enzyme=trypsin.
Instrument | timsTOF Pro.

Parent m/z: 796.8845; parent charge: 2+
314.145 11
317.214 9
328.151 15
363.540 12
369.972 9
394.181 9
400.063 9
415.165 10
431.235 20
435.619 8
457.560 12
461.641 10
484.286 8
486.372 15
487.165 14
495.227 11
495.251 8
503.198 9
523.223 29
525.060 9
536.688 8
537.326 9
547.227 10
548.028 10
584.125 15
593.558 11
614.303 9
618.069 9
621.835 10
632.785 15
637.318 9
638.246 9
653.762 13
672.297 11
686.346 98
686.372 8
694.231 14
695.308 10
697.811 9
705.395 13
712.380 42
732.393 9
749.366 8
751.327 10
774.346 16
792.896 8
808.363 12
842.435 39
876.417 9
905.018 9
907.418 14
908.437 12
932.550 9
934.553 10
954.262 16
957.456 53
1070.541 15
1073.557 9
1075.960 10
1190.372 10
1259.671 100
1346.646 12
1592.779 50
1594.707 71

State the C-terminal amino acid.
That is arginine (R).

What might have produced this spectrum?
VM[+15.9949]FELDGVPEDVAR
Conf.: 0.99
Other candidates: none found

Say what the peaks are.
y6: 686.346
y9: 957.456
y8: 842.435
b4: 523.223
y10: 1070.541
b8: 907.418
b7: 808.363
y12: 1346.646
a4: 495.227
b6: 751.327
b3: 394.181

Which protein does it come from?
Large ribosomal subunit protein uL16 (rplP, P0C0Z3), residues 102 to 115.

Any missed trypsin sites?
No missed cleavages.